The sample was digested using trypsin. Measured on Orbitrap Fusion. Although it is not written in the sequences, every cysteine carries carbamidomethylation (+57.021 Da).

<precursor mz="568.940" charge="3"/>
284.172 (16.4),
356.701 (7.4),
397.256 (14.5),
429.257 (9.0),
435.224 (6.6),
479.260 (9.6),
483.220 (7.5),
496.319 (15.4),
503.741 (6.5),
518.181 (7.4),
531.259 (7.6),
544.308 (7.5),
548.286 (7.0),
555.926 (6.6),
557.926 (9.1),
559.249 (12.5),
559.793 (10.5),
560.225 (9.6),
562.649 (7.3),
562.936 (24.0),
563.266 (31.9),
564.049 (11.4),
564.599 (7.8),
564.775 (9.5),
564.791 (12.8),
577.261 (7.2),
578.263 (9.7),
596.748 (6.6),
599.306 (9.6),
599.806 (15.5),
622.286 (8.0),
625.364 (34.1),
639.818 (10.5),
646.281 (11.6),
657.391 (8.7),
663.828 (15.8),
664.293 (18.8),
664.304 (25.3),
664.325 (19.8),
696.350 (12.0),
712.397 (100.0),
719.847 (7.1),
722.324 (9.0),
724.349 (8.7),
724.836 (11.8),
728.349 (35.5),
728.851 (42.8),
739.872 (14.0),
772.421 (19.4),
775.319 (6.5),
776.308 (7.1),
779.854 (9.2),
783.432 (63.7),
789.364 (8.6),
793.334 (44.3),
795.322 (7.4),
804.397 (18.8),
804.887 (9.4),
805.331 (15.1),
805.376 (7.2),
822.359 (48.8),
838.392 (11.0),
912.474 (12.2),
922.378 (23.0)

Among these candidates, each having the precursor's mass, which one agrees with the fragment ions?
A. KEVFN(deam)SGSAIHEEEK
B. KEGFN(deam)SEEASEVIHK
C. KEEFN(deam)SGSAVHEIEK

Choose B, KEGFN(deam)SEEASEVIHK.

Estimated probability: 0.98
Peak identities: y2 (284.172) | y3 (397.256) | y4 (496.319) | y5 (625.364) | y6 (712.397) | y6++ (356.701) | y7 (783.432) | y8 (912.474) | y10++ (564.775) | y11++ (622.286) | b5 (577.261) | b6 (664.293) | b7 (793.334) | b8 (922.378) | b14++ (779.854) | b5-H2O (559.249) | b6-H2O (646.281) | b7-H2O (775.319) | b7-NH3 (776.308) | prec-H2O+++ (562.936) | prec-NH3+++ (563.266) | int EVIH (479.260)